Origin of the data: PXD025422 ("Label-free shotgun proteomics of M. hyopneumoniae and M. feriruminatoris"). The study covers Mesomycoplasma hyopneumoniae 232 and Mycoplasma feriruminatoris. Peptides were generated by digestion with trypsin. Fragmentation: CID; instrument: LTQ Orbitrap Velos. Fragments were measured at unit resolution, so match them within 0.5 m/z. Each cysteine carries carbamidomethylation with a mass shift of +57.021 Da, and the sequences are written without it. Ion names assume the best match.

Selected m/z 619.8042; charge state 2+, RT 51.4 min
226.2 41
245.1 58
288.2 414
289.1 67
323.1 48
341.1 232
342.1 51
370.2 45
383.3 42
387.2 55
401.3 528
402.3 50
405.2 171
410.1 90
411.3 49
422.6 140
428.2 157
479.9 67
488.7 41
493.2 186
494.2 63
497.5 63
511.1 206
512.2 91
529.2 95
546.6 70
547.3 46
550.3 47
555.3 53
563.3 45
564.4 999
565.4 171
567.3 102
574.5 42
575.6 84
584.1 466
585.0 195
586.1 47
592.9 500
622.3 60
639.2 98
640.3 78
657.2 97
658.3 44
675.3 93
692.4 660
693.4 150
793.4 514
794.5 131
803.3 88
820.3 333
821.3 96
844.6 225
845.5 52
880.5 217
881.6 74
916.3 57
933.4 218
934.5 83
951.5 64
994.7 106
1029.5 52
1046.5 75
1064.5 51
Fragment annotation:
mz,ion
245.1,b2
288.2,y2
341.1,b3-H2O
383.3,y3-H2O
401.3,y3
402.3,y3 isotope
428.2,b4-H2O
529.2,b5-H2O
555.3,y9 2+
564.4,y4
565.4,y4 isotope
657.2,b6-H2O
675.3,b6
692.4,y5
693.4,y5 isotope
793.4,y6
794.5,y6 isotope
820.3,b7-H2O
880.5,y7
881.6,y7 isotope
933.4,b8-H2O
934.5,b8-H2O isotope
951.5,b8
994.7,y8
1046.5,b9-H2O
1064.5,b9
Top candidate: EDNSTQYILR 99%
Elemental formula: C52H83N15O20
Precursor mass error: -0.0 ppm
Matched intensity: 59%
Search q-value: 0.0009
Measured neutral mass: 1237.594 Da
Residues the ladder does not order: none